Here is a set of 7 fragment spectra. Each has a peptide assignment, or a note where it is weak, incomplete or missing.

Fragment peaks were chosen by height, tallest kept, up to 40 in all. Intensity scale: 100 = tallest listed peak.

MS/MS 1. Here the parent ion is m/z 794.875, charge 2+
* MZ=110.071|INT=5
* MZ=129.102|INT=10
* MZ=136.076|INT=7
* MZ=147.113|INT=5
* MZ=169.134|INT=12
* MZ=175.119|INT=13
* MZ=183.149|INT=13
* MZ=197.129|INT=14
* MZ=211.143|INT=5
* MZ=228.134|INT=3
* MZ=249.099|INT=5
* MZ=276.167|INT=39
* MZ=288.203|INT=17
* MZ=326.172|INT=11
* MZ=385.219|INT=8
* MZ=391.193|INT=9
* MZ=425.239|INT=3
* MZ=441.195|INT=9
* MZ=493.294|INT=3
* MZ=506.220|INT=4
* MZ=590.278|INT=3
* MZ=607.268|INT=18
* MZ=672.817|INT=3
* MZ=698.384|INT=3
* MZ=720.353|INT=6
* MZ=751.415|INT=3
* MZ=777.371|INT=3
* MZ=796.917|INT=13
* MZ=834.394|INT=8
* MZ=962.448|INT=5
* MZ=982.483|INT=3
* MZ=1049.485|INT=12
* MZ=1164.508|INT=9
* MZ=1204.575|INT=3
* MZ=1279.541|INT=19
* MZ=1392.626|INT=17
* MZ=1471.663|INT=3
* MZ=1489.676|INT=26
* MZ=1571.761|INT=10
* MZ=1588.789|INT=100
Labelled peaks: y1 (175.119); y2 (276.167); y3 (391.193); y4 (506.220); y5 (607.268); y6 (720.353); y7 (834.394); y8 (962.448); y9 (1049.485); y10 (1164.508); y11 (1279.541); y12 (1392.626); y13 (1489.676); b2 (197.129); b4 (425.239); b9 (982.483); y13-H2O (1471.663); a2 (169.134); internal PL-CO (183.149); internal PL (211.143); internal NI (228.134); internal PLD (326.172); internal PLDD (441.195)
Candidate sequences:
- VPLDDSQNITDDTR [99%]
Mods: none
Chemical formula: C64H105N19O28
Calculated monoisotopic mass: 1587.7376 Da
Explained intensity: 56%
Bond coverage: 13 of 13
Protein match: Phosphoglycerate kinase (LOC100831948, I1HI25)
Residues the ladder does not order: none

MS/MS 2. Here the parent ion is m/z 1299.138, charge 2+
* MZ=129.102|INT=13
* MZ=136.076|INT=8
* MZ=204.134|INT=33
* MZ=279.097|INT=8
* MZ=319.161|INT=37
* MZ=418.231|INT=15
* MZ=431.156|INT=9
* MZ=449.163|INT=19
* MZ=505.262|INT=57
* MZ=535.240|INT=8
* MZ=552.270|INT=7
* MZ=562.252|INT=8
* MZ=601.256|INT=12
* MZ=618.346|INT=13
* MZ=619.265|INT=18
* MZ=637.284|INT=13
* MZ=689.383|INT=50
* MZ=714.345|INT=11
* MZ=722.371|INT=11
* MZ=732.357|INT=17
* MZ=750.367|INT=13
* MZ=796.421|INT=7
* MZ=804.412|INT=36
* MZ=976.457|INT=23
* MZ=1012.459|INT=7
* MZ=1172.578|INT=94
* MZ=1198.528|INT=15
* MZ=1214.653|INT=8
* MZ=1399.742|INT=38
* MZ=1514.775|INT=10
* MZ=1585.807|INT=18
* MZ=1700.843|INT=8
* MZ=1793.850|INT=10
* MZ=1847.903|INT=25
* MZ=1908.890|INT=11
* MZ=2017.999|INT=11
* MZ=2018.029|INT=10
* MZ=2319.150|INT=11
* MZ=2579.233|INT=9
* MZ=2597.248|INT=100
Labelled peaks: y2 (204.134); y3 (319.161); y4 (418.231); y5 (505.262); y6 (618.346); y7 (689.383); y8 (804.412); y10 (976.457); y12 (1172.578); y14 (1399.742); y15 (1514.775); y16 (1585.807); y17 (1700.843); y18 (1847.903); y20 (2017.999); b2 (279.097); b6 (637.284); b7 (750.367); b9 (1012.459); b11 (1198.528); b17 (1793.850); b18 (1908.890); y1-H2O (129.102); b4-H2O (449.163); b5-H2O (562.252); b7-H2O (732.357); a7 (722.371); parent (2597.248); Imm-Y (136.076)
Candidate sequences:
- YDSTLGIFDADVKPVGDN(deam)AISVDGK [99%]
Mods: deamidation on N18
Chemical formula: C114H177N27O42
Calculated monoisotopic mass: 2596.2544 Da
Explained intensity: 87%
Bond coverage: 17 of 24
Protein match: Glyceraldehyde-3-phosphate dehydrogenase (LOC100846055, A0A0Q3GPX9)
Residues the ladder does not order: Y1-D2, S3-L5, V12-K13, P14-V15, G16-D17, G24-K25

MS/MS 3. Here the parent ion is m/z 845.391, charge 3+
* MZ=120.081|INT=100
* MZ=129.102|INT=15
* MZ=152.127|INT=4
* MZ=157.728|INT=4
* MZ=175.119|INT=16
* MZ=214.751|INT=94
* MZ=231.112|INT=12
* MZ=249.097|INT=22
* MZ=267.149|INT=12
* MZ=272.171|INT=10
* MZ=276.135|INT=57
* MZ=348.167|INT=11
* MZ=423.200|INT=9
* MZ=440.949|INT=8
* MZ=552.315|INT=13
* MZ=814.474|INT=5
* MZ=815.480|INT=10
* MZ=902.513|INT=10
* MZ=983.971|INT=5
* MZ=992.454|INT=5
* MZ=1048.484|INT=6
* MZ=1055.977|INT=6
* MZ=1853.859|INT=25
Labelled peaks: y1 (175.119); y4 (552.315); y17 (1853.859); y19^2 (1055.977); b3 (276.135); b4 (423.200); Imm-F (120.081)
Candidate sequences:
- GAFFQEGADDVSQSVGRDDIYTR isolated at M+1 [60%]
- something unlisted [40%]

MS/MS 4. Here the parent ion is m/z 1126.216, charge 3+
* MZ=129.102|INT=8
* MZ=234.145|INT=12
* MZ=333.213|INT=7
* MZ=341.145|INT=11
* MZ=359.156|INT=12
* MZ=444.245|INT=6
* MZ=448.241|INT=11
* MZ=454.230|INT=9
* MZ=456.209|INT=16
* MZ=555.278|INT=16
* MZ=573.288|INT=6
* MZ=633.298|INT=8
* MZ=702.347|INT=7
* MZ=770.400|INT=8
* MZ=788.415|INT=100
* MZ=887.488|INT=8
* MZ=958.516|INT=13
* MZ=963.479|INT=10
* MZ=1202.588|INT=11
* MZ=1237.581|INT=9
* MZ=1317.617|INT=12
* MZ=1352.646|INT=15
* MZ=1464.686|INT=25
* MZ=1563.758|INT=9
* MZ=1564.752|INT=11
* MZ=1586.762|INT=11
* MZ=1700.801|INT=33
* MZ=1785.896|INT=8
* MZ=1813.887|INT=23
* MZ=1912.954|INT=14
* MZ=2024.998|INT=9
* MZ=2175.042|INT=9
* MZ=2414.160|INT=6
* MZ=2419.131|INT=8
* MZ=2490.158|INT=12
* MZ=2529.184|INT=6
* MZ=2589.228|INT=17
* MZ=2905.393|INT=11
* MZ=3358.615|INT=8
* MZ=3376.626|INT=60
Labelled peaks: y2 (234.145); y3 (333.213); y4 (448.241); y8 (788.415); y9 (887.488); y9^2 (444.245); y10 (958.516); y12 (1202.588); y13 (1317.617); y14 (1464.686); y15 (1563.758); y19 (2024.998); y23 (2414.160); y24 (2529.184); y27 (2905.393); b4 (359.156); b6 (573.288); b9 (963.479); b13 (1352.646); b15 (1586.762); b16 (1700.801); b17 (1813.887); b18 (1912.954); b20 (2175.042); b22 (2419.131); b23 (2490.158); b24 (2589.228); y1-H2O (129.102); y8-H2O (770.400); b4-H2O (341.145); b5-H2O (454.230); b6-H2O (555.278); b7-H2O (702.347); a17 (1785.896); parent (3376.626); internal PSGVD (456.209); y15+i (1564.752)
Candidate sequences:
- AGETITFKN(deam)NAGFPHNIVFDEDAVPSGVDVSK [95%]
Mods: deamidation on N9
Chemical formula: C150H226N38O51
Calculated monoisotopic mass: 3375.6259 Da
Explained intensity: 96%
Bond coverage: 18 of 31
Protein match: Plastocyanin (LOC100827604, I1H252)
Residues the ladder does not order: A1-T4, F7-K8, N10-F13, P14-H15, E21-D22, P25-V28, S31-K32

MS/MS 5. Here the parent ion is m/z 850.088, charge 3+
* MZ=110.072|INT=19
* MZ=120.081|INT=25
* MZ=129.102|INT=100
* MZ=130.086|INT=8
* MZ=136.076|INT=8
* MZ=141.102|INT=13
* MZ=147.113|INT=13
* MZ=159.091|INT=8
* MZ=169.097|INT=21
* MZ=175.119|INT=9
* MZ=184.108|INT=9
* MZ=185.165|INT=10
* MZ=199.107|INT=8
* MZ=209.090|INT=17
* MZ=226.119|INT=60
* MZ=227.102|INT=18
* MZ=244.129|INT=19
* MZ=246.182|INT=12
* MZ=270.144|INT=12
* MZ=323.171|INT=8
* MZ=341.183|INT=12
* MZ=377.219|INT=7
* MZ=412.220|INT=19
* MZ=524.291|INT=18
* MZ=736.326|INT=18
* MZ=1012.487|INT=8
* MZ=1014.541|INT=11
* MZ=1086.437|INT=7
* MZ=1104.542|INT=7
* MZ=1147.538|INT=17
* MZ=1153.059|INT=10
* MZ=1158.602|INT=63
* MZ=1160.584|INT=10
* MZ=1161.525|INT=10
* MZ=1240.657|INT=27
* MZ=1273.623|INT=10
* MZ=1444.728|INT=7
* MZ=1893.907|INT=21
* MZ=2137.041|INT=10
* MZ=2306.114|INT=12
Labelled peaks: y1 (175.119); y9 (1014.541); y11 (1240.657); Imm-H (110.072); Imm-F (120.081); Imm-Y (136.076)
Candidate sequences:
- HYGIHIEYM(ox)FPEAAEVQELVR isolated at M+1 [30%]
- GGKVDEANLILMEMEGKGC(cam)RPDK isolated at M+1 [20%]
- something unlisted [50%]
The fragments do not clearly separate these candidates.

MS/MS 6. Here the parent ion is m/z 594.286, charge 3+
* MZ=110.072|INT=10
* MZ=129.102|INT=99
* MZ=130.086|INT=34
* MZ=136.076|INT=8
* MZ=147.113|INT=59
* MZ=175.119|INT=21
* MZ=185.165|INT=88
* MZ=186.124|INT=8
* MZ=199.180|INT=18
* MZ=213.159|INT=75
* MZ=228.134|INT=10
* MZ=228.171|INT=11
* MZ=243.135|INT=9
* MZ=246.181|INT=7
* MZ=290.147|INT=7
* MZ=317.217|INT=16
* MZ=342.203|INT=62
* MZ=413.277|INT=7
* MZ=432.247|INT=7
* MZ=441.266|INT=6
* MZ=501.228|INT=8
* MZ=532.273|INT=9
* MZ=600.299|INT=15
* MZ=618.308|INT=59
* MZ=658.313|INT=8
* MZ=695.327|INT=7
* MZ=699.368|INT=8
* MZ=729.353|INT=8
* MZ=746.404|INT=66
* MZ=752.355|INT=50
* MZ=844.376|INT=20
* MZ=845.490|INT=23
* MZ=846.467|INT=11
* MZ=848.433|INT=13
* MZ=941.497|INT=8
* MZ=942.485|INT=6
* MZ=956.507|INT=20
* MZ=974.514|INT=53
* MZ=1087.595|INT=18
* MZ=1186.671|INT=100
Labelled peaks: y1 (175.119); y2 (290.147); y4 (532.273); y5 (695.327); y6 (752.355); b6 (658.313); b7 (729.353); b8 (844.376); a2 (129.102); Imm-Y (136.076)
Candidate sequences:
- VGRDTEAN(deam)GKGYLEDR [90%]
Mods: deamidation on N8
Chemical formula: C73H117N23O29
Calculated monoisotopic mass: 1779.8388 Da
Explained intensity: 22%
Bond coverage: 8 of 15
Protein match: Glutamine synthetase (LOC100842712, I1J2T4)
Residues the ladder does not order: V1-E6, G9-K10, L13-E14

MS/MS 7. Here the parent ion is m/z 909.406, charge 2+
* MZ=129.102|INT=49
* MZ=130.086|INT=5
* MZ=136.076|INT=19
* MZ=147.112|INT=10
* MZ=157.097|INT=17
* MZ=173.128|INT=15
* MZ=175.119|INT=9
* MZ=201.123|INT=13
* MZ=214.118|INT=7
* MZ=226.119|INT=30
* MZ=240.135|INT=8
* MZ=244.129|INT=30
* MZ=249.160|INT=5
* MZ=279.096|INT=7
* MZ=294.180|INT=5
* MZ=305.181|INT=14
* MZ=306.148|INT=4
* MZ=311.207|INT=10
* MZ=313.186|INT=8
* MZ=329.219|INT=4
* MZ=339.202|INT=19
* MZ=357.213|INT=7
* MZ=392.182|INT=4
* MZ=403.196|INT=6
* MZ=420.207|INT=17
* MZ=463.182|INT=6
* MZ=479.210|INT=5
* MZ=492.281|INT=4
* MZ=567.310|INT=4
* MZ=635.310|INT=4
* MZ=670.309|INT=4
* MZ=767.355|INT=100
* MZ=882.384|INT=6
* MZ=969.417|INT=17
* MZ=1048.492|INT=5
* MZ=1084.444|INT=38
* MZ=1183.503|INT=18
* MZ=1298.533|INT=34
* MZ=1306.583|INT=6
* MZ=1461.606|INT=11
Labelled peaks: y1 (147.112); y3 (305.181); y4 (420.207); y6 (670.309); y7 (767.355); y8 (882.384); y9 (969.417); y10 (1084.444); y11 (1183.503); y12 (1298.533); y13 (1461.606); b2 (157.097); b3 (244.129); b4 (357.213); b6 (635.310); y1-NH3 (130.086); b3-H2O (226.119); b4-H2O (339.202); a2 (129.102); a4 (329.219); internal SL-CO (173.128); internal SL (201.123); internal YD (279.096); internal LYD (392.182); internal DPSY (463.182); internal SLYD (479.210); Imm-Y (136.076)
Candidate sequences:
- GVSLYDVN(deam)SDPSYDGTK [99%]
Mods: deamidation on N8
Chemical formula: C78H116N18O32
Calculated monoisotopic mass: 1816.8003 Da
Explained intensity: 86%
Bond coverage: 13 of 16
Protein match: Subtilisin-like protease (BRADI_2g51440v3, A0A0Q3N0I0)
Residues the ladder does not order: G1-V2, S12-Y13, G15-T16

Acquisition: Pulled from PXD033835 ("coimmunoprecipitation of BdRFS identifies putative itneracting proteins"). Sample species: Brachypodium distachyon. The protease here was trypsin. The data come from Q Exactive HF. The peak lists were processed by MaxQuant, which moves fragments of known charge to their 1+ m/z.